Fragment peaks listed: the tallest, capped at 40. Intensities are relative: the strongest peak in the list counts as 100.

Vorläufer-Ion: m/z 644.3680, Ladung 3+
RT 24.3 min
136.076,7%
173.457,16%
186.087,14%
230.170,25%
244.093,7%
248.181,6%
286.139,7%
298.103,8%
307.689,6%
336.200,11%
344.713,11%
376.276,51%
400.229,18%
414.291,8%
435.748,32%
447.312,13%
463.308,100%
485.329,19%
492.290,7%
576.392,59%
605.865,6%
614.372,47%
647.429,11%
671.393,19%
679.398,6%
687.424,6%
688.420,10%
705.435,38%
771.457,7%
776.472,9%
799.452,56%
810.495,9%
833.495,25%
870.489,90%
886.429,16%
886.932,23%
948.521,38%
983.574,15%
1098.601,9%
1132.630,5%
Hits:
  (+229.16)-LAAEGQAIDGAELSK(+229.16), 0.99
PTMs: a TMT 6/10/11-plex tag on the N-terminus and a TMT 6/10/11-plex tag on K15
Calculated mass: 1930.0777 Da
Matched intensity: 74%
Backbone bonds with an ion: 13 of 14
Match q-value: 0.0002
Protein match: WD repeat-containing protein 37 (WDR37, Q9Y2I8)
Position in protein: 90-104
Precursor neutral mass: 1930.082 Da
Stretches of unproven order: L1-A2
Assigned peaks:
186.087 → int. GQ
230.170 → tag ion
244.093 → int. DGA
286.139 → int. IDG
376.276 → y1
414.291 → b2
463.308 → y2
485.329 → b3
576.392 → y3
614.372 → b4
671.393 → b5
687.424 → y4-H2O
705.435 → y4
771.457 → a6
776.472 → y5
799.452 → b6
833.495 → y6
870.489 → b7
948.521 → y7
983.574 → b8
1098.601 → b9

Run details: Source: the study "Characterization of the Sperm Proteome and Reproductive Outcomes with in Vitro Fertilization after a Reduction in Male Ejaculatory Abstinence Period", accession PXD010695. The sample was taken from Homo sapiens. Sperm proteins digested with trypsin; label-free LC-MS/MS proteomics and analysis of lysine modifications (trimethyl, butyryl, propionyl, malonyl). Recorded for this sample: material: sperm from semen; clinical group: normal. The protease used was trypsin. Setup: Orbitrap Fusion, HCD.